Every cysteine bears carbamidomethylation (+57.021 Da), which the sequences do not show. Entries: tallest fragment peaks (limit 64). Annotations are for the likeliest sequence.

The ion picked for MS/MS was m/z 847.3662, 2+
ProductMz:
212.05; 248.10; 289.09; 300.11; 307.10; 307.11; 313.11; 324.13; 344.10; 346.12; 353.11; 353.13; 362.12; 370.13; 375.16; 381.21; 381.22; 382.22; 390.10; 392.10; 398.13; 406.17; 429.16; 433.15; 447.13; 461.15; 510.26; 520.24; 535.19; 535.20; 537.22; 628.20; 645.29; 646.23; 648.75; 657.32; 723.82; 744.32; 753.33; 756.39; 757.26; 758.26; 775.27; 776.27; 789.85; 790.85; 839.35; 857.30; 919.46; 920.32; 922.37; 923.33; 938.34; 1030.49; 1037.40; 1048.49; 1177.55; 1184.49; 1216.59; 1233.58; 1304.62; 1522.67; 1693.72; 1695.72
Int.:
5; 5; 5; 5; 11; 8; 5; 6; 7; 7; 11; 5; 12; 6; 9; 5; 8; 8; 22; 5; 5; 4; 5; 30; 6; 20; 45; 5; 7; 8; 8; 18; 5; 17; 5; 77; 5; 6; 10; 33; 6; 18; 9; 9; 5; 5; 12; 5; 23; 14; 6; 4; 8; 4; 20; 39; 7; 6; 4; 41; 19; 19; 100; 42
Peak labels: y3+ 381.22; y4+ 510.26; y5+ 657.32; y6+ 756.39; y7+ 919.46; y8+ 1048.49; y10+ 1233.58; y11+ 1304.62; y14++ 789.85; b4+ 390.10; b5+ 461.15; b7+ 646.23; b8+ 775.27; b9+ 938.34; b10+ 1037.40; b11+ 1184.49; y8-H2O+ 1030.49; y12-H2O++ 723.82; b8-H2O+ 757.26; b8-NH3+ 758.26; b9-H2O+ 920.32; a4+ 362.12; a5+ 433.15; precursor+ 1693.72; GGCA internal 346.12; QEYV internal 520.24
ID: N(+0.98)GGCAGQEYVFEYAK
P(correct): 99%
Modified residues: deamidation on N1
Calculated mass: 1692.7090 Da
Mass error: +5.2 ppm
Share of listed intensity explained: 66%
Cleavages seen: 9 of 14
Taxon: Caulobacter vibrioides
Neutral mass: 1692.718 Da

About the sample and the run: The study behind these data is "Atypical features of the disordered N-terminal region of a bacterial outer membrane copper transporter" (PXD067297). The analysed material came from Caulobacter vibrioides NA1000. Experimental condition: strain: NA1000; medium: PYE. The peptides result from digestion with trypsin. Recorded on timsTOF Pro.